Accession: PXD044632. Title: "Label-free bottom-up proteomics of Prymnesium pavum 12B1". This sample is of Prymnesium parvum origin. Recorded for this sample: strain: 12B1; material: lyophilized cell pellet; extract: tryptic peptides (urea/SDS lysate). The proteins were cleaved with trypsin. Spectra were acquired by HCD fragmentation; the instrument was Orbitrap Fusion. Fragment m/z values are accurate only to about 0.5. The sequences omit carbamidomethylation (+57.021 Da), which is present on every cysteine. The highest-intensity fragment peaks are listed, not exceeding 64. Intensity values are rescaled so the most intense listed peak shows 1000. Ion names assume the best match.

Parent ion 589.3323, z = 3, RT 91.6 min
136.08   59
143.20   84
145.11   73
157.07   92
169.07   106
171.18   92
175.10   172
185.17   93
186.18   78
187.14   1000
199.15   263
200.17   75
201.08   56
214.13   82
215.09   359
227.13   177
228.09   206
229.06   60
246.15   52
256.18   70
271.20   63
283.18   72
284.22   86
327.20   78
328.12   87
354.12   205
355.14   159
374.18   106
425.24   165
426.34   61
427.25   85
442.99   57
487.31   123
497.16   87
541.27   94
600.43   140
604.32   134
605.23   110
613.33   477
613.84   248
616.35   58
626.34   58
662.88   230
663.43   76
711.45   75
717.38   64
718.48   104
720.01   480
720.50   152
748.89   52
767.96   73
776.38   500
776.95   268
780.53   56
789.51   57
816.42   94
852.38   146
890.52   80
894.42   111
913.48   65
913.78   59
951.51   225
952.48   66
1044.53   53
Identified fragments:
157.07,y1-H2O
175.10,y1
187.14,a2
215.09,b2
228.09,y2-H2O
246.15,y2
328.12,b3
374.18,y4
425.24,b4-NH3
426.34,b4-NH3 iso1
427.25,b8^2
487.31,y5
541.27,b5
600.43,y6
604.32,y12-H2O^2
613.33,y12^2
662.88,y13^2
720.01,y14^2
776.38,y15^2
816.42,y8
913.48,y9
Top candidate: DVLNVGVRPTDLIGAAR
ID confidence: secure
Mods: none
Chemical formula: C76H132N24O24
Calculated monoisotopic mass: 1764.9846 Da
Backbone bonds with an ion: 11 of 16
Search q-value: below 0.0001
Observed mass: 1764.975 Da